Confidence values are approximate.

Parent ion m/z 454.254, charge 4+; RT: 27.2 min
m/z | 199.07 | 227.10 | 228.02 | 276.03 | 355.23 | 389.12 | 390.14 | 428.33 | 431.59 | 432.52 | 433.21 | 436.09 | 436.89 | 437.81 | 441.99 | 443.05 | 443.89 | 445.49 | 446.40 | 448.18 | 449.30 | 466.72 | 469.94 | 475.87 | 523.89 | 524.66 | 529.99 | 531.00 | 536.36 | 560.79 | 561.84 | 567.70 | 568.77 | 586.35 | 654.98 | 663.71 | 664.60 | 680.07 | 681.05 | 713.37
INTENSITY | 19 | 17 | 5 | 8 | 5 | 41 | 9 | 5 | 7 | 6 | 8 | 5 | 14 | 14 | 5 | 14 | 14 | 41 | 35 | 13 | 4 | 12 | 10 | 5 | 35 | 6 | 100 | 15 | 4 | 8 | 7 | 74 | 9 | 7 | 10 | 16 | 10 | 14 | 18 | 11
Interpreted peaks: 199.07 a2, 227.10 b2, 276.03 y2, 389.12 y3, 390.14 y3 iso1, 443.05 b11^3, 529.99 y13^3, 567.70 y14^3, 586.35 a5, 654.98 b11-H2O^2, 663.71 b11^2, 713.37 b12^2
Top hit: IIEEEKPKEETVITR
Estimated probability: 0.90
PTMs: none
Intensity explained: 49%

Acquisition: The proteins had been digested by trypsin. Fragmentation: CID. Fragment masses are of low resolution, good to about 0.5 m/z.